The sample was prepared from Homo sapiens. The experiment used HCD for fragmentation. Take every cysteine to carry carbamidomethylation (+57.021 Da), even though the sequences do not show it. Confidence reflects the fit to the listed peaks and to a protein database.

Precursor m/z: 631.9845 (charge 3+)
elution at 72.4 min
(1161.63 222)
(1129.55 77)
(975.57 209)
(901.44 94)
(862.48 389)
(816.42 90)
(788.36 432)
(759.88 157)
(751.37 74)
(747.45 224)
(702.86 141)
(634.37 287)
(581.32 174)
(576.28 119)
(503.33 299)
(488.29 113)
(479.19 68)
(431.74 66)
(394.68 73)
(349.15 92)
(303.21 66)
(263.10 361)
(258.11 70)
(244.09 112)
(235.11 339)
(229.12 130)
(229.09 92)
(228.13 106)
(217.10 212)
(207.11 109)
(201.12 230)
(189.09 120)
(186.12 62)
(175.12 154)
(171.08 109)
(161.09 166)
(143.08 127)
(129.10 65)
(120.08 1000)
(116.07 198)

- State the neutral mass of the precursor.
  1892.932 Da, where the mass equals 3 times (m/z − 1.00728).

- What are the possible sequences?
  FDLNNEGEIDLMSLKR
Est. probability: 99%

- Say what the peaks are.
  imm F: 120.08
y7: 862.48
b2: 263.10
a2: 235.11
y4: 503.33
y5: 634.37
int. SL: 201.12
y6: 747.45
y10: 1161.63
y8: 975.57
y10^2: 581.32
y13^2: 759.88
y1: 175.12
y12^2: 702.86
int. DL: 229.12
y8^2: 488.29
int. NE: 244.09
int. LN: 228.13
int. NN: 229.09
y14^2: 816.42
y13-NH3^2: 751.37
y2: 303.21
y7^2: 431.74
Another precursor seems to contribute: STSFNVQDLLPDHEYK (3+), giving b2 189.09, y4 576.28, y6 788.36, y7 901.44, y9 1129.55